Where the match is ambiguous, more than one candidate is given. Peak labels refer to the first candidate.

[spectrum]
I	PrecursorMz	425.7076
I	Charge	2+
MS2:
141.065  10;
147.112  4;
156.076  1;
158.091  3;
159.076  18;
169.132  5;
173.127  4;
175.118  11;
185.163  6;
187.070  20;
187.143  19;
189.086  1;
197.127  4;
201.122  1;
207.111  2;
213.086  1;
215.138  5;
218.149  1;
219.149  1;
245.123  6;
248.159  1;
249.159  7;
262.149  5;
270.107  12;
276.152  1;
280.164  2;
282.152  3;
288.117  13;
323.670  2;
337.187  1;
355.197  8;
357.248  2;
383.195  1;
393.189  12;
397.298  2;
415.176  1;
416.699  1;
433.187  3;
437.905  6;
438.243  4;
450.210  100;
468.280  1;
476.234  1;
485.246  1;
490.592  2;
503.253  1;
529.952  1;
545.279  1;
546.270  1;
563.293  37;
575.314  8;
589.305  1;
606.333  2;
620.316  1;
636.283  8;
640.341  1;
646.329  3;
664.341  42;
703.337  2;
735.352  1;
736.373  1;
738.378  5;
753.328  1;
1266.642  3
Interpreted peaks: 450.210 y4 | 664.341 y6 | 563.293 y5 | 187.070 b2 | 187.143 internal-TL-CO | 159.076 a2 | 288.117 b3 | 270.107 b3-H2O | 393.189 y3 | 175.118 y1 | 245.123 y2-NH3 | 215.138 internal-TL | 262.149 y2 | 197.127 internal-TL-H2O | 433.187 y4-NH3 | 282.152 y5^2 | 158.091 y1-NH3 | 646.329 y6-H2O | 323.670 y6-H2O^2 | 416.699 precursor-H2O^2 | 383.195 b4-H2O | 546.270 y5-NH3 | 545.279 y5-H2O
Possible sequences: {"GETLGMSR": 0.99}
Mods: none
Chemical formula: C33H59N11O13S
Calculated mass: 849.4015 Da
Error: -0.9 ppm
Matched intensity: 74%
Observed mass: 849.401 Da
Cleavage: one end was not made by the enzyme
Order taken from the database: G1-E2

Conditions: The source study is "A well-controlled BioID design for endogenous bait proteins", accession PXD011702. The sample originates from Homo sapiens. Experimental condition: strain: HCT116; material: cells; treatment: doxorubicin and biotin; dose: doxorubicin 1 µM; biotin 50 µM; time: 24 h; medium: McCoy's 5A with dialyzed FBS; extract: streptavidin enrichment of biotinylated proteins. Cleavage enzyme: trypsin. Spectra were acquired on Q Exactive. Fragment peaks have been charge-reduced to 1+ wherever their charge could be determined.